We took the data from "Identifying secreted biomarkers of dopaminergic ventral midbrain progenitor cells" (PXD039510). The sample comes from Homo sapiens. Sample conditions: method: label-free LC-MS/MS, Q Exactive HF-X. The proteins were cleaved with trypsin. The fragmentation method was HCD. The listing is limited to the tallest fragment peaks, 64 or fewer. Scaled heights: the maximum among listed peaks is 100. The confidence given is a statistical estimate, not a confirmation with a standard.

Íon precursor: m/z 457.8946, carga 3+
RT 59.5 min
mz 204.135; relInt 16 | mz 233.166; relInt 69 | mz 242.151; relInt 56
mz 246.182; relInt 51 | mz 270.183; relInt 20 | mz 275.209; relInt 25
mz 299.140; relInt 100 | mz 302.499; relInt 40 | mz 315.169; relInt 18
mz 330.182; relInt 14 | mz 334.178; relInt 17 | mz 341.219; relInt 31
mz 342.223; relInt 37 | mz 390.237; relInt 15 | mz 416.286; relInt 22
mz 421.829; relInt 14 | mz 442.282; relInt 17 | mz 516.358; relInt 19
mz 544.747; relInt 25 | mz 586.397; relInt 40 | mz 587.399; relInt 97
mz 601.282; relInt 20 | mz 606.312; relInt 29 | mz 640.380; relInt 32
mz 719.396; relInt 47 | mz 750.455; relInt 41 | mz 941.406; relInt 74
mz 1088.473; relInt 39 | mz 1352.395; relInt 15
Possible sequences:
1. AVLFC(+119.00)LSEDKK - 90%
Chemical formula: C59H98N14O19S2
Precursor mass error: +3.3 ppm
Matched intensity: 26%
Annotated peaks: 275.209 y2; 390.237 y3; 544.747 y8++; 601.282 y9++; 606.312 y5; 719.396 y6; 941.406 y7; 1088.473 y8